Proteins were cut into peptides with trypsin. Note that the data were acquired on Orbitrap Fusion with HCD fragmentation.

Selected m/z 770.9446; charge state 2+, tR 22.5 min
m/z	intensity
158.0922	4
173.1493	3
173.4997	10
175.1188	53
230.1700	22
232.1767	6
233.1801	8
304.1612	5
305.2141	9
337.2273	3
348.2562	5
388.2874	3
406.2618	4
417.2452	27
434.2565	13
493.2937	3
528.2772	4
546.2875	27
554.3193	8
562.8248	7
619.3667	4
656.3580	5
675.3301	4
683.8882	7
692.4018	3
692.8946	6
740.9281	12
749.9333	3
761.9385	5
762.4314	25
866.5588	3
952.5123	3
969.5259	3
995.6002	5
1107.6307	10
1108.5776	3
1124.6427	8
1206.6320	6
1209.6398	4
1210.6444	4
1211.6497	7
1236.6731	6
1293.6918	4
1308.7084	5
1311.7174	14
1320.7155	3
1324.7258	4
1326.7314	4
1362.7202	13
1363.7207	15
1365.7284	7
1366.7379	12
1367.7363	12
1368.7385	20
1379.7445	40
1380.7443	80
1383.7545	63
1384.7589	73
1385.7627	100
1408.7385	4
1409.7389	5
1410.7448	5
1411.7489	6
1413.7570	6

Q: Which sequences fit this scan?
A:
  [+304.2071]-EK[+304.2071]EELER, 98%

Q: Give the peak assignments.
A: y1-NH3 158.0922 | y1 175.1188 | y2 304.1612 | whole tag 305.2141 | a1 406.2618 | y3 417.2452 | b1 434.2565 | y4-H2O 528.2772 | y4 546.2875 | y6^2 554.3193 | b4^2 562.8248 | b5^2 619.3667 | y5 675.3301 | b6^2 683.8882 | prec-H2O^2 761.9385 | prec-NH3^2 762.4314 | b2 866.5588 | b3 995.6002 | y6 1107.6307 | b4 1124.6427